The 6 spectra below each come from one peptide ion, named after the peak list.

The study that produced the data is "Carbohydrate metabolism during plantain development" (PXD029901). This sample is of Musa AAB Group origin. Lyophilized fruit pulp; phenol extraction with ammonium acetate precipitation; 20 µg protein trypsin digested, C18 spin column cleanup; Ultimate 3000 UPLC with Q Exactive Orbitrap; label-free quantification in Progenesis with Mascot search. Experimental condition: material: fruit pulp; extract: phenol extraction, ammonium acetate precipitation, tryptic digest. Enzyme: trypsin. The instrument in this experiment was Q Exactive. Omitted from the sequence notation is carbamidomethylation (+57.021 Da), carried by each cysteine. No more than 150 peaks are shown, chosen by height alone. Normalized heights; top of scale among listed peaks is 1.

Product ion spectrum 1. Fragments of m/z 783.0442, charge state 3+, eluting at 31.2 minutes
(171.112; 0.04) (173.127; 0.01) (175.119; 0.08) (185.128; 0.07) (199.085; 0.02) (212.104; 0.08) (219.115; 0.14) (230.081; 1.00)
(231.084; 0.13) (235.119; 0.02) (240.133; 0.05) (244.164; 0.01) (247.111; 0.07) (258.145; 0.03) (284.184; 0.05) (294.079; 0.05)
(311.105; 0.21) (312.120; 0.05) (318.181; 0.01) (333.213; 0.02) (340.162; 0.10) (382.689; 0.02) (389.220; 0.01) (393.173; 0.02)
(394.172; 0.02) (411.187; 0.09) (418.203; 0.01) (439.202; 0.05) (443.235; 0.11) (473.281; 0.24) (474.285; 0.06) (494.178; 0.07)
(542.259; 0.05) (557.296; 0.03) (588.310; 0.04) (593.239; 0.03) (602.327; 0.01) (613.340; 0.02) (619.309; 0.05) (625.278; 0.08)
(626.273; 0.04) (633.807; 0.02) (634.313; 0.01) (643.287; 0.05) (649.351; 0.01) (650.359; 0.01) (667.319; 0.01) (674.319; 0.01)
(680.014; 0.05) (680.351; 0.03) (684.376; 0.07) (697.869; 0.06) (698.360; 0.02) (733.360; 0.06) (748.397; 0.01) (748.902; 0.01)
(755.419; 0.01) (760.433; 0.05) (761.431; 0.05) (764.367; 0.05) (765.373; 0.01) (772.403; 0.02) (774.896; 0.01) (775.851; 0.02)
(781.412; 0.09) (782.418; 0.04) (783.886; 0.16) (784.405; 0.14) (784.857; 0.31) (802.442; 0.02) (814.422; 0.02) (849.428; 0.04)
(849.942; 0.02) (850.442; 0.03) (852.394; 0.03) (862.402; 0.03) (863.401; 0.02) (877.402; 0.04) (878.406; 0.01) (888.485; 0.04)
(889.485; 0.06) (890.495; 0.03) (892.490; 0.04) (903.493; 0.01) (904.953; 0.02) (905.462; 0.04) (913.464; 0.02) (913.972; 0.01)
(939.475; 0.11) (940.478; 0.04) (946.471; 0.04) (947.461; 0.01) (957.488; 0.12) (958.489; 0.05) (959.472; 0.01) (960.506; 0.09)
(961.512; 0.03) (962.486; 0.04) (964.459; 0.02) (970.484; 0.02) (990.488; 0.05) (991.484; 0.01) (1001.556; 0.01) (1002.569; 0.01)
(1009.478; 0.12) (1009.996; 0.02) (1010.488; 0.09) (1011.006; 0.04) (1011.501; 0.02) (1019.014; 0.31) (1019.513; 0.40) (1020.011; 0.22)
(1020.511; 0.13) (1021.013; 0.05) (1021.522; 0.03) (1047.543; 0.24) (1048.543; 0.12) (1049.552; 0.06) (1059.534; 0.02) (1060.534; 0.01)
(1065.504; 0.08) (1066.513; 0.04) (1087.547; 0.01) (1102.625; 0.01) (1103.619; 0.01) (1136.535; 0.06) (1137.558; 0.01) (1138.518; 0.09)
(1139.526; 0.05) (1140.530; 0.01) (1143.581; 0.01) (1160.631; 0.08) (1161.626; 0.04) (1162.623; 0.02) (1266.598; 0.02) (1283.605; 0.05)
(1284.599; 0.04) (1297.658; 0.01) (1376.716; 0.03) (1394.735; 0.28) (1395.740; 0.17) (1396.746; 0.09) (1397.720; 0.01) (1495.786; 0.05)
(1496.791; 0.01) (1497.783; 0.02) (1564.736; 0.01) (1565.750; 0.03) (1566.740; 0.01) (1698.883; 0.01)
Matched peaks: 175.119 = y1, 473.281 = y4, 588.310 = y5, 802.442 = y7, 903.493 = y8, 960.506 = y9, 1047.543 = y10, 1160.631 = y11, 649.351 = y12++, 1394.735 = y13, 697.869 = y13++, 1495.786 = y14, 748.397 = y14++, 849.428 = y16++, 913.464 = y17++, 970.484 = y18++, 1019.014 = y19++, 311.105 = b2, 1376.716 = y13-H2O, 904.953 = y17-NH3++, 1009.996 = y19-H2O++, 240.133 = int(ISG-H2O), 258.145 = int(ISG), 340.162 = int(PNQ), 643.287 = int(PNQAMT), 474.285 = y4 M+1, 748.902 = y14++ M+1, 913.972 = y17++ M+1, 961.512 = y9 M+1, 1019.513 = y19++ M+1, 1020.011 = y19++ M+2, 1020.511 = y19++ M+3, 1048.543 = y10 M+1, 1049.552 = y10 M+2, 1161.626 = y11 M+1, 1162.623 = y11 M+2, 1395.740 = y13 M+1, 1396.746 = y13 M+2, 1496.791 = y14 M+1, 1497.783 = y14 M+2
Interpretation: YM[+15.9949]PNQAMTPHISGTTIDGQLR (firm)
Formula: C99H159N29O33S2
Theoretical neutral mass: 2346.1097 Da
Error: +0.5 ppm

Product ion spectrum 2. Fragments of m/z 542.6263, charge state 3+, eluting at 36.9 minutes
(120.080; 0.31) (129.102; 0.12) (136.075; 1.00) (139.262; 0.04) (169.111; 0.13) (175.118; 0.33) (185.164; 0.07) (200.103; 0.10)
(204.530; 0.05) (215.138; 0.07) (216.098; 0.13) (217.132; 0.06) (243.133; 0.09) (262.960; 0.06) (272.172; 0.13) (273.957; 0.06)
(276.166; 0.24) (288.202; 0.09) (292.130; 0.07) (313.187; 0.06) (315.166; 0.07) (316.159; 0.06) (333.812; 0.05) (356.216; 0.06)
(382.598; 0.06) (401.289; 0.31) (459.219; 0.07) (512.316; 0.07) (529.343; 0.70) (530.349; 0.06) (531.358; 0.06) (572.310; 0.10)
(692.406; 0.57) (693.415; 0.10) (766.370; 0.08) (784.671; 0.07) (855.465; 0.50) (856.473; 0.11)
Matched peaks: 175.118 = y1, 288.202 = y2, 401.289 = y3, 529.343 = y4, 692.406 = y5, 855.465 = y6, 459.219 = b5, 512.316 = y4-NH3, 200.103 = int(AQ), 216.098 = int(SQ), 292.130 = int(QY), 313.187 = int(IAQ), 315.166 = int(SQV), 136.075 = immonium Y, 530.349 = y4 M+1, 693.415 = y5 M+1, 856.473 = y6 M+1
Interpretation: GSSQVIAQYYQLIR (firm)
Formula: C73H116N20O22
Theoretical neutral mass: 1624.8573 Da
Error: -0.1 ppm

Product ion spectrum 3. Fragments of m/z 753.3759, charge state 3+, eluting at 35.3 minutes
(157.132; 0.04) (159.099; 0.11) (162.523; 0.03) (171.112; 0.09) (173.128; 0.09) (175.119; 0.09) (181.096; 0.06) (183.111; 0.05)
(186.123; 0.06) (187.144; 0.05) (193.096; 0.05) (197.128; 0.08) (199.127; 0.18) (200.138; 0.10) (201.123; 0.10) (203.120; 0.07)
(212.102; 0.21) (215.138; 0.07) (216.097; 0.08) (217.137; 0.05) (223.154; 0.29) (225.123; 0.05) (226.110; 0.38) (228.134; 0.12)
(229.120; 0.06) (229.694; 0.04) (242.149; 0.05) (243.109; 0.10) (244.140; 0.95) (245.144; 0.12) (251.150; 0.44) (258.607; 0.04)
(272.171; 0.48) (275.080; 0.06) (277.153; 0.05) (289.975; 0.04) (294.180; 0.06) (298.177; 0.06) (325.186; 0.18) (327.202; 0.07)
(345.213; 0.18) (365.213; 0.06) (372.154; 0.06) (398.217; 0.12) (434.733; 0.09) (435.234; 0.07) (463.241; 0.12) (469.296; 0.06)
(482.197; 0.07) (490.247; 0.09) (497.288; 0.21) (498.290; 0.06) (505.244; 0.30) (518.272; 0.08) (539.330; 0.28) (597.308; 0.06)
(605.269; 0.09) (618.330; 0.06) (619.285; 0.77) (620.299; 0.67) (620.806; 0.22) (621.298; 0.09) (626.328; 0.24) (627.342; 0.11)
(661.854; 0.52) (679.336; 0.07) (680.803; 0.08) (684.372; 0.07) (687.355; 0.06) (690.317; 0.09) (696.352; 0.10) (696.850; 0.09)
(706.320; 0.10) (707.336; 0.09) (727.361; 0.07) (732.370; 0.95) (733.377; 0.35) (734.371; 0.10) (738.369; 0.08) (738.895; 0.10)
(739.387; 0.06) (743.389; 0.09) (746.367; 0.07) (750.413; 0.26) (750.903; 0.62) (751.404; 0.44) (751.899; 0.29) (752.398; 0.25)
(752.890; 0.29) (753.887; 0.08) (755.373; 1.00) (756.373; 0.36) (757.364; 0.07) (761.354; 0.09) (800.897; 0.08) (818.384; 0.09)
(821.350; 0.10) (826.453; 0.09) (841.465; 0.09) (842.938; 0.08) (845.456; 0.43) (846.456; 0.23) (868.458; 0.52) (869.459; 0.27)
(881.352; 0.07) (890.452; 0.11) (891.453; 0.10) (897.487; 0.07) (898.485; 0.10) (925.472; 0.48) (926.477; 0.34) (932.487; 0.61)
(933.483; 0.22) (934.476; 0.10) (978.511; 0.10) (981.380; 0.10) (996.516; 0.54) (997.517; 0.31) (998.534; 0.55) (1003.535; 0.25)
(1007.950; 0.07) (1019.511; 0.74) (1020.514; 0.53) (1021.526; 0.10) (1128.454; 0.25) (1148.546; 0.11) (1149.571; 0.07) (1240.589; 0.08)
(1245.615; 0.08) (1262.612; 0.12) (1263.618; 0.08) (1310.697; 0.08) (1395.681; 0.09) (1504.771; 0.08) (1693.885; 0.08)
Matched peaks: 345.213 = y3, 505.244 = y4, 619.285 = y5, 732.370 = y6, 845.456 = y7, 932.487 = y8, 1019.511 = y9, 1148.546 = y10, 1262.612 = y11, 251.150 = b2, 398.217 = b3, 497.288 = b4, 626.328 = b5, 755.373 = b6, 868.458 = b7, 434.733 = b7++, 925.472 = b8, 463.241 = b8++, 996.516 = b9, 620.299 = b11++, 707.336 = b13++, 327.202 = y3-H2O, 978.511 = b9-H2O, 223.154 = a2, 897.487 = a8, 171.112 = int(LG), 173.128 = int(SL-CO), 183.111 = int(SL-H2O), 200.138 = int(LN-CO), 201.123 = int(SL), 228.134 = int(LN), 229.120 = int(VE), 242.149 = int(LGA), 243.109 = int(GAN), 275.080 = int(NC), 372.154 = int(GANE), 435.234 = b7++ M+1, 498.290 = b4 M+1, 620.806 = b11++ M+1, 733.377 = y6 M+1, 756.373 = b6 M+1, 846.456 = y7 M+1, 869.459 = b7 M+1, 926.477 = b8 M+1, 933.483 = y8 M+1, 997.517 = b9 M+1, 1020.514 = y9 M+1, 1021.526 = y9 M+2, 1263.618 = y11 M+1
Interpretation: HIFVEELGANESSLLNCTPK (firm)
Formula: C98H156N26O33S
Theoretical neutral mass: 2257.1049 Da
Error: +0.4 ppm

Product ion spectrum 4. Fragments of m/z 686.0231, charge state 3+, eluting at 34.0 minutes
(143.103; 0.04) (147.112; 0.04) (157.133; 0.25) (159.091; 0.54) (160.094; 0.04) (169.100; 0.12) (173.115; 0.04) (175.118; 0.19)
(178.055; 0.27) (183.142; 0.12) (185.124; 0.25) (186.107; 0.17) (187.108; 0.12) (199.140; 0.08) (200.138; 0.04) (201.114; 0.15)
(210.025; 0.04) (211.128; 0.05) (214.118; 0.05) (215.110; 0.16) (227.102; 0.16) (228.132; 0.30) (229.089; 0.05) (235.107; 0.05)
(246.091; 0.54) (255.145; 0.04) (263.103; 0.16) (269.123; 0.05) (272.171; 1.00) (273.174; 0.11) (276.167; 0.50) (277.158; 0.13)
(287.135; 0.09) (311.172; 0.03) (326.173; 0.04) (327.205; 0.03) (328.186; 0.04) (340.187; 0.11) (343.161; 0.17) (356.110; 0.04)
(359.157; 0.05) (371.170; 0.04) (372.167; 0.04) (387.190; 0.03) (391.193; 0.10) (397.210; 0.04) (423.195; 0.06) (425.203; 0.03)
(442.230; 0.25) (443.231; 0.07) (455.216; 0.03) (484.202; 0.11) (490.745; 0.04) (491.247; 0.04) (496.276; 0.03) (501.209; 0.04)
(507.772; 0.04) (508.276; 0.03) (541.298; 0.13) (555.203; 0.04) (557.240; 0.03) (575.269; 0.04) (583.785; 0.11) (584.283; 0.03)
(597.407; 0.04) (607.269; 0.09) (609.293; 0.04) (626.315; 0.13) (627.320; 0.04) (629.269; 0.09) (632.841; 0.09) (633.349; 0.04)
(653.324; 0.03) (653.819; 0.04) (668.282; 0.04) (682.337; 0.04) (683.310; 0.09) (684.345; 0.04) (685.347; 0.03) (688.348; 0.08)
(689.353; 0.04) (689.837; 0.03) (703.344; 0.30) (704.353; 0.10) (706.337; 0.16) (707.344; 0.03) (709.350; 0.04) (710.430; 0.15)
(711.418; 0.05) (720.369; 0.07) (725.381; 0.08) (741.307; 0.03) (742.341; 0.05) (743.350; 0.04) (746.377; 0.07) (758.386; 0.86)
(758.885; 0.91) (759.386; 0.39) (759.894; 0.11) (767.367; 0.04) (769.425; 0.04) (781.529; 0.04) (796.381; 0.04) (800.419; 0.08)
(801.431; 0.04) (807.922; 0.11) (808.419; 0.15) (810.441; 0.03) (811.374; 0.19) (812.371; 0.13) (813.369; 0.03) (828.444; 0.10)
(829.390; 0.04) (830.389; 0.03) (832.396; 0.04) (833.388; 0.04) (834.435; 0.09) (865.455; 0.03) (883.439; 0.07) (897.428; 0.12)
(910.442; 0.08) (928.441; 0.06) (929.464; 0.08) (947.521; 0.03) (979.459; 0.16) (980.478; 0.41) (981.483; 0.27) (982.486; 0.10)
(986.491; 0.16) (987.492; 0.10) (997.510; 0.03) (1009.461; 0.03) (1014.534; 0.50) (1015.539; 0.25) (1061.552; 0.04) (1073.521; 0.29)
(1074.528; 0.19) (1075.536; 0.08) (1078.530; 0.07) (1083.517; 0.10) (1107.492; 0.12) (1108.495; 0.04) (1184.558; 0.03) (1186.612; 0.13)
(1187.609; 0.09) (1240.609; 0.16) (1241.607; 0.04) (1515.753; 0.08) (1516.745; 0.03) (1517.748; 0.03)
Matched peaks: 175.118 = y1, 276.167 = y2, 391.193 = y3, 607.269 = y5, 706.337 = y6, 834.435 = y7, 947.521 = y8, 1061.552 = y9, 653.324 = y11++, 1515.753 = y13, 758.386 = y13++, 807.922 = y14++, 328.186 = b3, 442.230 = b4, 541.298 = b5, 425.203 = b4-NH3, 187.108 = a2, 443.231 = b4 M+1, 707.344 = y6 M+1, 758.885 = y13++ M+1, 759.386 = y13++ M+2, 759.894 = y13++ M+3, 808.419 = y14++ M+1, 1516.745 = y13 M+1, 1517.748 = y13 M+2
Interpretation: VDLNVPLDENLKVTDDTR (firm)
Formula: C87H146N24O33
Theoretical neutral mass: 2055.0484 Da
Error: -0.5 ppm

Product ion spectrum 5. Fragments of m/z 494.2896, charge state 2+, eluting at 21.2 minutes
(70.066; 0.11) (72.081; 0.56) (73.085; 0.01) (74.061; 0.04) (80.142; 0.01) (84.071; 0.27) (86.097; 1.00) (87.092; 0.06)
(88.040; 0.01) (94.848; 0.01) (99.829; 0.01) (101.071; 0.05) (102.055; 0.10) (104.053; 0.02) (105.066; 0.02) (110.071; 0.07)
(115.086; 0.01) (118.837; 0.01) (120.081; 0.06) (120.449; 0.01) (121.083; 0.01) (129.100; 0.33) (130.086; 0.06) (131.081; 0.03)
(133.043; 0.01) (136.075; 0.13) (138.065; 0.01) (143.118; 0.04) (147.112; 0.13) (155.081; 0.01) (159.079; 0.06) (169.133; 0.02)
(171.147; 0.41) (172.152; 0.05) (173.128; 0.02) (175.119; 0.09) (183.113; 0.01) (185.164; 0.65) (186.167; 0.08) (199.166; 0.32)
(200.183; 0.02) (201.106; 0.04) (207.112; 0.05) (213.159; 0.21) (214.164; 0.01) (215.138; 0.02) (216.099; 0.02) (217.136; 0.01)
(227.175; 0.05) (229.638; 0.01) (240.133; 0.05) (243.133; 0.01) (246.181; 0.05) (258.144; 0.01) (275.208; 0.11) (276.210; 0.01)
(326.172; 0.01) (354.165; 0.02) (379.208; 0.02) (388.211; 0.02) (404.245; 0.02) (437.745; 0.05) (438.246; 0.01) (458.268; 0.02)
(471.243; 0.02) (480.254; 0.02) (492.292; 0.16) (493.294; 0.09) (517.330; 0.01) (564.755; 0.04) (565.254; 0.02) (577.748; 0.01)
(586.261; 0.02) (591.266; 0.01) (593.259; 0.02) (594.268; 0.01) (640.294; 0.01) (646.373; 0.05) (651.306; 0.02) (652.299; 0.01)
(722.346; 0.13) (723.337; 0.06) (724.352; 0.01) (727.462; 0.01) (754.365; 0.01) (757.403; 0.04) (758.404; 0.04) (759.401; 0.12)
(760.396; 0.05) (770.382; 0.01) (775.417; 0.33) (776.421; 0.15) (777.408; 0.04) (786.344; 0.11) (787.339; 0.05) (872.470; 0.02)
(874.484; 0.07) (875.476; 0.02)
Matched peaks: 147.112 = y1, 275.208 = y2, 404.245 = y3, 517.330 = y4, 646.373 = y5, 775.417 = y6, 388.211 = y6++, 874.484 = y7, 437.745 = y7++, 213.159 = b2, 471.243 = b4, 129.100 = y1-H2O, 130.086 = y1-NH3, 757.403 = y6-H2O, 379.208 = y6-H2O++, 185.164 = a2, 215.138 = int(EL-CO), 240.133 = int(EK-H2O), 243.133 = int(EL), 258.144 = int(EK), 72.081 = immonium V, 86.097 = immonium L/I, 102.055 = immonium E, 73.085 = immonium V M+1, 186.167 = a2 M+1, 214.164 = b2 M+1, 276.210 = y2 M+1, 438.246 = y7++ M+1, 758.404 = y6-H2O M+1, 776.421 = y6 M+1
Interpretation: LVEELEKK (firm)
Formula: C44H78N10O15
Theoretical neutral mass: 986.5648 Da
Error: -0.2 ppm

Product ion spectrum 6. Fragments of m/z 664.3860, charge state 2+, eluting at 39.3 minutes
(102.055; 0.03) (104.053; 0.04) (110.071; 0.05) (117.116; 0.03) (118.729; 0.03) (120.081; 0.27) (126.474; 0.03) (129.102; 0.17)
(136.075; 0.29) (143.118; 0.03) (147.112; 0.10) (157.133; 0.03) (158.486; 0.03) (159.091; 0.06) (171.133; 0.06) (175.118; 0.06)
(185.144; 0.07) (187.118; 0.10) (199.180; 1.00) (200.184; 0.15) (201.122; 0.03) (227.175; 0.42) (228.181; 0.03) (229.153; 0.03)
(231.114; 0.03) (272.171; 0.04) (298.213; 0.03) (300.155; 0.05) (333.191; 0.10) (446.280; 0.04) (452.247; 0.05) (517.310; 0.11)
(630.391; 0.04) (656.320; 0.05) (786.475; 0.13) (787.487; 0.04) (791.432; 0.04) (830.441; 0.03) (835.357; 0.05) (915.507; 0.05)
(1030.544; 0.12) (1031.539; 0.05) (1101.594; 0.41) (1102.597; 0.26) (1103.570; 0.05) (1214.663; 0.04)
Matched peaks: 147.112 = y1, 333.191 = y2, 446.280 = y3, 517.310 = y4, 630.391 = y5, 786.475 = y7, 1030.544 = y9, 1101.594 = y10, 1214.663 = y11, 227.175 = b2, 298.213 = b3, 129.102 = y1-H2O, 199.180 = a2, 300.155 = int(IAD), 102.055 = immonium E, 159.091 = immonium W, 200.184 = a2 M+1, 228.181 = b2 M+1, 1031.539 = y9 M+1, 1102.597 = y10 M+1
Interpretation: IIADEGVLALWK (firm)
Formula: C63H102N14O17
Theoretical neutral mass: 1326.7547 Da
Error: +2.0 ppm